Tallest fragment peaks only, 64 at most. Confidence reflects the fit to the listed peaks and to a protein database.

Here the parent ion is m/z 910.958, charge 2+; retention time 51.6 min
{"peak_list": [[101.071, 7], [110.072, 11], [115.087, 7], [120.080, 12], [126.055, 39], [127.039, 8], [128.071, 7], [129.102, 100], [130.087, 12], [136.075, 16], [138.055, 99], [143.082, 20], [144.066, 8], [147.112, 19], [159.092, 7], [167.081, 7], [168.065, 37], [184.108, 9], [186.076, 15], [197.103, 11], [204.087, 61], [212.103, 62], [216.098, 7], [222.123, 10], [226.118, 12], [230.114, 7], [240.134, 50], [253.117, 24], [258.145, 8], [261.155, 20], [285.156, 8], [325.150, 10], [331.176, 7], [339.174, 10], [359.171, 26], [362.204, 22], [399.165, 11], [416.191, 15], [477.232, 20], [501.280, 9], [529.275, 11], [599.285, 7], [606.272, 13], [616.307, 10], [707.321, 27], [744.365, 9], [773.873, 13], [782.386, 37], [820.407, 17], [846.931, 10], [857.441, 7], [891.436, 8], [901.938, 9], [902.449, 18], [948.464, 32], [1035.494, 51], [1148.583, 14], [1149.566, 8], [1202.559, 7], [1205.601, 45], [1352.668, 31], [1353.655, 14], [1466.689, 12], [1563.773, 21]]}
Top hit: EKPNFGLSGALTEDTNK (prob. 99%)
Mods: none | Theoretical neutral mass: 1819.8952 Da | Backbone bonds with an ion: 14 of 16 | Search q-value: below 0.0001 | Residues whose order the peaks leave open: E1-K2, P3-N4
Ion assignments:
120.080,imm(F)
129.102,y1-H2O
130.087,y1-NH3
147.112,y1
184.108,int PN-CO
212.103,int PN
216.098,int TN
240.134,b2-H2O
258.145,b2
261.155,y2
359.171,int PNF
362.204,y3
416.191,int PNFG
477.232,y4
529.275,int PNFGL
599.285,b5-NH3
606.272,y5
616.307,b5
707.321,y6
773.873,y15-NH3²⁺
782.386,y15²⁺
820.407,y7
891.436,y8
901.938,precursor-H2O²⁺
902.449,precursor-NH3²⁺
948.464,y9
1035.494,y10
1148.583,y11
1205.601,y12
1352.668,y13
1563.773,y15

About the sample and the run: Sample organism: Drosophila melanogaster. Proteins were cut into peptides with trypsin. Measured on Q Exactive (HCD).